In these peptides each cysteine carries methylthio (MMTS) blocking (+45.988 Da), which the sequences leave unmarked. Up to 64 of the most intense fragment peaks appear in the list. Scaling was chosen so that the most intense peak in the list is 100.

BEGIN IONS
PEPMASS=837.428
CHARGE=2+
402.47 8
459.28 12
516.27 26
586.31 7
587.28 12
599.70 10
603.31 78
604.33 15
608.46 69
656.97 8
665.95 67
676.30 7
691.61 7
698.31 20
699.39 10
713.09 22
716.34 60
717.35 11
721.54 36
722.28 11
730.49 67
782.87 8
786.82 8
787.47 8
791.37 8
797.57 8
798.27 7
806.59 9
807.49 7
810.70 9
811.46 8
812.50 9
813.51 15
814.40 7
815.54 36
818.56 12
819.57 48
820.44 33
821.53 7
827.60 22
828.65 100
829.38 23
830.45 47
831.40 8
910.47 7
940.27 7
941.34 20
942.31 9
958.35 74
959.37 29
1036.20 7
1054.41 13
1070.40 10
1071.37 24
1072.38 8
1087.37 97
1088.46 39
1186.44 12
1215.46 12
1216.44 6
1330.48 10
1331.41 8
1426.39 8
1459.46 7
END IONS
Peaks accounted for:
mz,ion
516.27,y4+
603.31,y5+ +S
830.45,y7+ +NL
1087.37,y9+ +EQ
1215.46,y10+ +K
608.46,y10++
1330.48,y11+ +D
665.95,y11++
1459.46,y12+ +E
730.49,y12++
786.82,y13++ +L
459.28,b4+
587.28,b5+ +K
1071.37,b9+
586.31,y5-NH3+
1070.40,y9-NH3+
656.97,y11-H2O++
1054.41,b9-NH3+
698.31,b6-H2O+ or y6-H2O+
716.34,y6+ or b6+
941.34,b8-NH3+ or y8-NH3+
958.35,y8+ or b8+
828.65,prec-H2O++
604.33,y5+ iso1
831.40,y7+ iso1
1072.38,b9+ iso1
1088.46,y9+ iso1
1216.44,y10+ iso1
1331.41,y11+ iso1
Call: TLEDKEQNLSNLNR
Posterior probability: 0.99
Next best: n/a
Theoretical neutral mass: 1672.8380 Da
Share of listed intensity explained: 66%
Organism: Bemisia tabaci
Order taken from the database: E6-Q7, N8-L9, N11-R14

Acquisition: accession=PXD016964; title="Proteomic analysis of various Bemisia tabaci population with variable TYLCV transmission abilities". Taxon: Bemisia tabaci. Experimental condition: material: whole adult insects; medium: cotton seedlings. Digested with trypsin. The measurements were made on LTQ Orbitrap Velos. Fragments were measured at unit resolution, so match them within 0.5 m/z.